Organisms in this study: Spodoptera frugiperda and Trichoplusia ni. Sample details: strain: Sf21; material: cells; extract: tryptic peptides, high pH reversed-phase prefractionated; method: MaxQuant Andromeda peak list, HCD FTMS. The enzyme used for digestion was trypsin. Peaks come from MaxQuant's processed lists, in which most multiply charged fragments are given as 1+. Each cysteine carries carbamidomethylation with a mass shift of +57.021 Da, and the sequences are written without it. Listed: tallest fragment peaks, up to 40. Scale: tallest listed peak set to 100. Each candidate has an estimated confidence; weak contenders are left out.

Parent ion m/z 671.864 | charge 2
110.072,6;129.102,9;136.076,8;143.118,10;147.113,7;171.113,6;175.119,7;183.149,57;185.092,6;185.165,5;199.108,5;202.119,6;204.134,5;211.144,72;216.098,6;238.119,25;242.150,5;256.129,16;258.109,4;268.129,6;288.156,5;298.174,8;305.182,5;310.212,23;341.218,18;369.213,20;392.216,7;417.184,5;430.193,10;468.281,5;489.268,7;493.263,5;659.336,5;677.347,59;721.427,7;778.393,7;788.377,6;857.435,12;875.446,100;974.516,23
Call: ASPIVPTPSTSTGK
ID confidence: confident, 99%
Modifications: none | Formula: C58H99N15O21
Matched peaks: 147.113 (y1); 204.134 (y2); 305.182 (y3); 392.216 (y4); 493.263 (y5); 677.347 (y7); 778.393 (y8); 875.446 (y9); 974.516 (y10); 256.129 (b3); 369.213 (b4); 468.281 (b5); 129.102 (y1-H2O); 288.156 (y3-NH3); 659.336 (y7-H2O); 857.435 (y9-H2O); 238.119 (b3-H2O); 341.218 (a4); 171.113 (int PT-CO); 183.149 (int PI-CO); 185.092 (int SP); 199.108 (int PT); 211.144 (int PI); 298.174 (int SPI); 310.212 (int PIV)